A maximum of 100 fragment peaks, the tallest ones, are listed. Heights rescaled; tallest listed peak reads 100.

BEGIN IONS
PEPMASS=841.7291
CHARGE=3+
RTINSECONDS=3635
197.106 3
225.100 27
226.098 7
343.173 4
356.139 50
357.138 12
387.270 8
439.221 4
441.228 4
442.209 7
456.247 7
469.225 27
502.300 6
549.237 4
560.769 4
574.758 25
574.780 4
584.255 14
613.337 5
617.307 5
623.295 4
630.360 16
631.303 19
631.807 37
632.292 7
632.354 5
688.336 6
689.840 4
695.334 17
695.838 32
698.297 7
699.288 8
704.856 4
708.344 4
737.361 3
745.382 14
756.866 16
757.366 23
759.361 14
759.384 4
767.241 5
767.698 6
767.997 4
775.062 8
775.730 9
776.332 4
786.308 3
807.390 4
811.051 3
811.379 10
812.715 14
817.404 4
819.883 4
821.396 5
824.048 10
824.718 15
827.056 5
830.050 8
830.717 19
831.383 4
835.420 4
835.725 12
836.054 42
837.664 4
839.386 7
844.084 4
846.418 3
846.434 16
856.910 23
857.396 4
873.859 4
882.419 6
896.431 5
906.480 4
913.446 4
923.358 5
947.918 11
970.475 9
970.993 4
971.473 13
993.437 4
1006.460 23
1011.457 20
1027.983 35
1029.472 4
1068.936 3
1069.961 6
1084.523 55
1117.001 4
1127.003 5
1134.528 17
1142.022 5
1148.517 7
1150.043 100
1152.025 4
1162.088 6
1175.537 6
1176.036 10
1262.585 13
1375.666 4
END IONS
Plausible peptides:
  AH[+15.9949]MIDNIAEHLQQC[+57.0215]TDQDIVR | tentative, 55%
  AHM[+15.9949]IDNIAEHLQQC[+57.0215]TDQDIVR | tentative, 40%
The site of the modification is ambiguous.
Measured neutral mass: 2522.165 Da
Identified fragments, assuming the first:
  387.270 y3
  502.300 y4
  630.360 y5
  745.382 y6
  846.434 y7
  1006.460 y8
  1134.528 y9
  1262.585 y10
  1375.666 y11
  688.336 y11²⁺
  756.866 y12²⁺
  821.396 y13²⁺
  856.910 y14²⁺
  913.446 y15²⁺
  970.475 y16²⁺
  1027.983 y17²⁺
  1084.523 y18²⁺
  1150.043 y19²⁺
  225.100 b2
  356.139 b3
  469.225 b4
  584.255 b5
  698.297 b6
  811.379 b7
  882.419 b8
  1011.457 b9
  1148.517 b10
  574.758 b10²⁺
  631.303 b11²⁺
  695.334 b12²⁺
  759.361 b13²⁺
  839.386 b14²⁺
  613.337 y5-NH3
  993.437 b9-H2O
  1117.001 b19-NH3²⁺
  197.106 a2
  441.228 a4
  835.725 precursor-H2O³⁺
  836.054 precursor-NH3³⁺
  456.247 int IDNI
  757.366 y12²⁺+i

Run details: The sample under study is from Adineta vaga. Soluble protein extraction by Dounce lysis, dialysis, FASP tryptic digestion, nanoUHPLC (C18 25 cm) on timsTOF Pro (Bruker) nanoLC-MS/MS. For digestion, trypsin was used. Spectrometer: timsTOF Pro.